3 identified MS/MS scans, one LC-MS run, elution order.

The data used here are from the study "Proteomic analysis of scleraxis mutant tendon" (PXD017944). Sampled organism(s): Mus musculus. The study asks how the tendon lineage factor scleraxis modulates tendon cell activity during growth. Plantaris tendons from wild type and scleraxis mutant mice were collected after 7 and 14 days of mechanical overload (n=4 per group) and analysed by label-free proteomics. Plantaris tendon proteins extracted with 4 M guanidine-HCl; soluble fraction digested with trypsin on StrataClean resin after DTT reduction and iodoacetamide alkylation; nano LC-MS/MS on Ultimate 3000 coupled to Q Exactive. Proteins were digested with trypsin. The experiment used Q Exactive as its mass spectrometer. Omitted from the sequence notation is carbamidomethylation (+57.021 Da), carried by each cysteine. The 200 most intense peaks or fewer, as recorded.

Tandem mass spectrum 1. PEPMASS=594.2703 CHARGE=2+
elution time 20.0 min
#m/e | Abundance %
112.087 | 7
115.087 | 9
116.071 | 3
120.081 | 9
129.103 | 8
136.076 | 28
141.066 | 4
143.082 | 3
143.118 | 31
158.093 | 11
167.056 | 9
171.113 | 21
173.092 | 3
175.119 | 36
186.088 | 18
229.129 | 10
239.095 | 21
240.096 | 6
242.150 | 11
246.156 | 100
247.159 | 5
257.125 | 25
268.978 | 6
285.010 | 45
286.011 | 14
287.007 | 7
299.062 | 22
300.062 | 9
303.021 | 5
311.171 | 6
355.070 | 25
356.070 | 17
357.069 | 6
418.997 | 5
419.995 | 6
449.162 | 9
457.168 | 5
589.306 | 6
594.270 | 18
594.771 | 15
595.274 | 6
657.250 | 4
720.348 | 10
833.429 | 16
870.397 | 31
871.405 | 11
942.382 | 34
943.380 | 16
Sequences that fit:
#1 AAYEAELGDAR and a sodium ion in place of a proton (+21.982 Da), position not fixed by the fragments	strong, 90%
Assigned peaks: imm R-17 112.087 | a2 115.087 | imm Y 136.076 | b2 143.082 | y1-17 158.093 | y1 175.119 | y2-17 229.129 | y2 246.156 | y2 M+1 247.159 | b4 457.168 | precursor^2 594.270 | precursor^2 M+1 594.771 | precursor^2 M+2 595.274 | b6 657.250 | b9 942.382 | b9 M+1 943.380

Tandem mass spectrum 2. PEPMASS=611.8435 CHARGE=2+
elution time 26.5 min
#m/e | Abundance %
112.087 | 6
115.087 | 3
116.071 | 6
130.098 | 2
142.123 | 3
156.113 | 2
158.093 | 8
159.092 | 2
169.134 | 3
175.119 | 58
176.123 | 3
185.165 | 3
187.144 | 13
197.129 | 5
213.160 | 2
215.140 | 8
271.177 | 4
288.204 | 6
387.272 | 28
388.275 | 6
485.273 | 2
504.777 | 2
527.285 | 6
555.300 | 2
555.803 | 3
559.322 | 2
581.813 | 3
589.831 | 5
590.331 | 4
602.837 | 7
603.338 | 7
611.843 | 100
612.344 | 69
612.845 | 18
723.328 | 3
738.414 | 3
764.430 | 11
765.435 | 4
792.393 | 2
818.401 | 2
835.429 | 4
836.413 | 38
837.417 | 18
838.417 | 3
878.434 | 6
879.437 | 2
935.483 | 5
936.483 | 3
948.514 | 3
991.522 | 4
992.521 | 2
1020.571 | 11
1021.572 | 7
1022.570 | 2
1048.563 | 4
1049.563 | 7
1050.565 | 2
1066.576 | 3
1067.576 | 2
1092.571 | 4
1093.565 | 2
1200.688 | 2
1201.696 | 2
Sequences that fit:
#1 ITLSQVGDVLR and a sodium ion in place of a proton (+21.982 Da), position not fixed by the fragments	strong, 90%
Assigned peaks: imm R-17 112.087 | y1-17 158.093 | y1 175.119 | y1 M+1 176.123 | int VL-28 185.165 | a2 187.144 | b2-18 197.129 | int VL 213.160 | b2 215.140 | y2-17 271.177 | y2 288.204 | y3 387.272 | y3 M+1 388.275 | y9^2 504.777 | y10^2 555.300 | y10^2 M+1 555.803 | precursor-18^2 602.837 | precursor-18^2 M+1 603.338 | precursor^2 611.843 | precursor^2 M+1 612.344 | precursor^2 M+2 612.845 | b8-18 818.401 | b8 836.413 | b8 M+1 837.417 | b8 M+2 838.417 | y8-17 878.434 | y8-17 M+1 879.437 | b9 935.483 | b9 M+1 936.483 | y9-17 991.522 | y9-17 M+1 992.521 | a10 1020.571 | a10 M+1 1021.572 | a10 M+2 1022.570 | b10 1048.563 | y10-17 1092.571

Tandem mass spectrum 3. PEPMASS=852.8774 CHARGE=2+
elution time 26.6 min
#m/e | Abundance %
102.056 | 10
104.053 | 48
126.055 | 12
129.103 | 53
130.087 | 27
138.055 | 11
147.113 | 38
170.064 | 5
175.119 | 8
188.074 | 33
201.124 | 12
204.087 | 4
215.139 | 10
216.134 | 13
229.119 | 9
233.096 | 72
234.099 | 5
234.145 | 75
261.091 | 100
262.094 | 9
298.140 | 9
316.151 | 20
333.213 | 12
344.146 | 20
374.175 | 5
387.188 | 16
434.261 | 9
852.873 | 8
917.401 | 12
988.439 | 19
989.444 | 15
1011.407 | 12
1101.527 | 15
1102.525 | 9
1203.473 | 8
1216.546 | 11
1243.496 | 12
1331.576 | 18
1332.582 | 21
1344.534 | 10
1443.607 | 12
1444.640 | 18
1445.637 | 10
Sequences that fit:
#1 MEIDDLASNMETVSK with a sodium ion in place of a proton (+21.982 Da); the site is not settled	strong, 90%
Assigned peaks: imm E 102.056 | imm M 104.053 | y1-18 129.103 | y1-17 130.087 | y1 147.113 | int TV 201.124 | y2-18 216.134 | int ID 229.119 | a2 233.096 | a2 M+1 234.099 | y2 234.145 | b2 261.091 | b2 M+1 262.094 | y3 333.213 | int IDD 344.146 | b3 374.175 | int DLAS 387.188 | y4 434.261 | precursor^2 852.873 | y8 917.401 | y9 988.439 | y9 M+1 989.444 | y10 1101.527 | y10 M+1 1102.525 | y11 1216.546 | y12 1331.576 | y12 M+1 1332.582